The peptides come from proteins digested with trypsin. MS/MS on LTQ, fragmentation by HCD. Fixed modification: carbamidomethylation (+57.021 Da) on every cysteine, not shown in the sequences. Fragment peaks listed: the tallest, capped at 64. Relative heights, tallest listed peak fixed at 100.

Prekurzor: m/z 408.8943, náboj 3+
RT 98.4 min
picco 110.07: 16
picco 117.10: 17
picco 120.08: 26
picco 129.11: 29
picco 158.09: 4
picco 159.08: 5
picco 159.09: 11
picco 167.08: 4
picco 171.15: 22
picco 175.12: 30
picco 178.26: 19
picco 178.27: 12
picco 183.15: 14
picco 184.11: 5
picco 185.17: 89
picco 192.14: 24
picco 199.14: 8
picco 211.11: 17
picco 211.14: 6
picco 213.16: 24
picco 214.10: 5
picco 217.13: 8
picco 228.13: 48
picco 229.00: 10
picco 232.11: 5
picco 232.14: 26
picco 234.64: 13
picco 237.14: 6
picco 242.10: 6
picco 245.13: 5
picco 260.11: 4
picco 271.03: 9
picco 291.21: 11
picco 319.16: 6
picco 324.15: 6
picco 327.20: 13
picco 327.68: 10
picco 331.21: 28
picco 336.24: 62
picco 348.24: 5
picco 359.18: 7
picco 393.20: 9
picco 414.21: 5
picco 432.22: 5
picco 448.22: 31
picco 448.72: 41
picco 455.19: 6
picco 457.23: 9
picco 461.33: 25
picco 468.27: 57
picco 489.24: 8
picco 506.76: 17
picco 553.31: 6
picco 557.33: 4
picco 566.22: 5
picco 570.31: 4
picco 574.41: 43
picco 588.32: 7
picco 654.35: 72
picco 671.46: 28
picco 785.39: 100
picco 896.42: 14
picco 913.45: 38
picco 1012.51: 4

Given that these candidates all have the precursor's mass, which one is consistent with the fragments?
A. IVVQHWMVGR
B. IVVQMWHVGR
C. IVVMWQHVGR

Option B.

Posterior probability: 99%
Fragment assignments:
| m/z | ion |
|---|---|
| 175.12 | y1 |
| 232.14 | y2 |
| 331.21 | y3 |
| 468.27 | y4 |
| 234.64 | y4^2+ |
| 654.35 | y5 |
| 327.68 | y5^2+ |
| 785.39 | y6 |
| 393.20 | y6^2+ |
| 913.45 | y7 |
| 457.23 | y7^2+ |
| 1012.51 | y8 |
| 506.76 | y8^2+ |
| 213.16 | b2 |
| 158.09 | y1-NH3 |
| 319.16 | y5-NH3^2+ |
| 896.42 | y7-NH3 |
| 448.72 | y7-NH3^2+ |
| 185.17 | a2 |
| 171.15 | internal VV-CO |
| 199.14 | internal VV |
| 228.13 | internal VQ |
| 232.11 | internal QM-CO |
| 237.14 | internal HV |
| 260.11 | internal QM |
| 324.15 | internal WH |
| 327.20 | internal VVQ |
| 359.18 | internal VQM |
| 455.19 | internal MWH |
| 110.07 | Imm-H |
| 159.09 | Imm-W |